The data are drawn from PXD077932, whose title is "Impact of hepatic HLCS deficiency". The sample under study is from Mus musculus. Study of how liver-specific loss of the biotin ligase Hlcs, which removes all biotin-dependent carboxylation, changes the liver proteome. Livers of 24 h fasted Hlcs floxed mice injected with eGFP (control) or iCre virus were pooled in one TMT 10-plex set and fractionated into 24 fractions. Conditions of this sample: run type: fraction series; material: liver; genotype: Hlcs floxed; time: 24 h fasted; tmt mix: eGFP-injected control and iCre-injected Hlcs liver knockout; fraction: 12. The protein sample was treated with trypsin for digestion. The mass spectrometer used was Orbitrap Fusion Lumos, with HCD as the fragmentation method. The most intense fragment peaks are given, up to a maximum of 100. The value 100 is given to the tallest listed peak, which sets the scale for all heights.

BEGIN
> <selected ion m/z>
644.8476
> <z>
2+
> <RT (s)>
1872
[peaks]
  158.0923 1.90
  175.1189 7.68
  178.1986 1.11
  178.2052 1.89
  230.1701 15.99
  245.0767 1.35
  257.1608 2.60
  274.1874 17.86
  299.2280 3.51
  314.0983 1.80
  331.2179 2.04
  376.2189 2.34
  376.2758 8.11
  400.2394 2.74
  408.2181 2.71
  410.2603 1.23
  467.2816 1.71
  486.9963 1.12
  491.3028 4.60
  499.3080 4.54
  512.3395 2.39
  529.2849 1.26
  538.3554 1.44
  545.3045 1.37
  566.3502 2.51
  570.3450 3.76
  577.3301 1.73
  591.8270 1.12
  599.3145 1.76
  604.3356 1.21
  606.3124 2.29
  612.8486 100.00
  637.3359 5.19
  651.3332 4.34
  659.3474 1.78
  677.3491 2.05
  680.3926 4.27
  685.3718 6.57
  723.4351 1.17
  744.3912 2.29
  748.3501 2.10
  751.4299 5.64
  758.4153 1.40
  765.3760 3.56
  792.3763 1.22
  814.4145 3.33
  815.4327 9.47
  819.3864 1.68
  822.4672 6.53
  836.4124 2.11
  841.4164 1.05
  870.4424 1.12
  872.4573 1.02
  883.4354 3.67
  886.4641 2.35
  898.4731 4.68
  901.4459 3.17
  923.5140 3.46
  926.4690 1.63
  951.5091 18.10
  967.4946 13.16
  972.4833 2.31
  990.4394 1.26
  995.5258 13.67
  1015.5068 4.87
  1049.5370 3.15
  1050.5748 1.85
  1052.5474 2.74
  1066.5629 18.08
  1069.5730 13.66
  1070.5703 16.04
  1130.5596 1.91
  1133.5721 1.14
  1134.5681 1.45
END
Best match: (+229.16)-PM(+15.99)GVNAAEVR (confidence 0.90)
Monoisotopic mass: 1287.6808 Da
Mass error: -0.1 ppm
Explained intensity: 55%
Bond coverage: 8 of 9
Source protein: Trans-1,2-dihydrobenzene-1,2-diol dehydrogenase (Dhdh, Q9DBB8)
Precursor neutral mass: 1287.681 Da
Interpreted peaks:
158.09,y1-NH3
175.12,y1
230.17,tag ion
257.16,y2-NH3
274.19,y2
299.23,a1
408.22,y8 2+
410.26,b2-CH4SO
467.28,b3-CH4SO
545.30,y5
566.35,b4-CH4SO
612.85,parent-CH4SO 2+
659.35,y6
680.39,b5-CH4SO
744.39,b5
751.43,b6-CH4SO
758.42,y7
815.43,b6
822.47,b7-CH4SO
886.46,b7
898.47,y9-CH4SO
951.51,b8-CH4SO
1015.51,b8
1050.57,b9-CH4SO